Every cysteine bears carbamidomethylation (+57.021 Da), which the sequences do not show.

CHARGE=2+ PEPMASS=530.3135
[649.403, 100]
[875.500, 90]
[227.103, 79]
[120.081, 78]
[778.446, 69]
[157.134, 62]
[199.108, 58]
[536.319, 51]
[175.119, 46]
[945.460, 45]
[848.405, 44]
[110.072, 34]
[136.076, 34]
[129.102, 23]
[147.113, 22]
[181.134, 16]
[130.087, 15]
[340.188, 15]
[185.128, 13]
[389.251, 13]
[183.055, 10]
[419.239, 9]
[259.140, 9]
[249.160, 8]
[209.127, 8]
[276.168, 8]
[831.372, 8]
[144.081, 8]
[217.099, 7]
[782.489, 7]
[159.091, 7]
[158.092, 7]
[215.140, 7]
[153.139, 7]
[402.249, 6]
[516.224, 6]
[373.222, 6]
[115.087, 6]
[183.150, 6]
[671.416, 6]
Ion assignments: 175.119 [y1]; 276.168 [y2]; 389.251 [y3]; 536.319 [y4]; 649.403 [y5]; 778.446 [y6]; 875.500 [y7]; 185.128 [b2]; 158.092 [y1-17]; 259.140 [y2-17]; 157.134 [a2]; 199.108 [int(PE-28)]; 215.140 [int(LT)]; 227.103 [int(PE)]; 340.188 [int(IPE)]; 120.081 [immonium F]
Best candidate: AIPEIFLTR (secure, 99%)
Modifications: none; Precursor mass error: +0.0 ppm; Matched intensity: 67%; Bond coverage: 7 of 8; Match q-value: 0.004; Measured neutral mass: 1058.612 Da; Residues the ladder does not order: A1-I2

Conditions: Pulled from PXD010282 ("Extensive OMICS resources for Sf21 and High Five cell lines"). Organisms in this study: Spodoptera frugiperda and Trichoplusia ni. Experimental condition: strain: Sf21; material: cells; extract: tryptic peptides, high pH reversed-phase prefractionated; method: MaxQuant Andromeda peak list, HCD FTMS. Protein digestion was performed with trypsin. Fragment peaks have been charge-reduced to 1+ wherever their charge could be determined.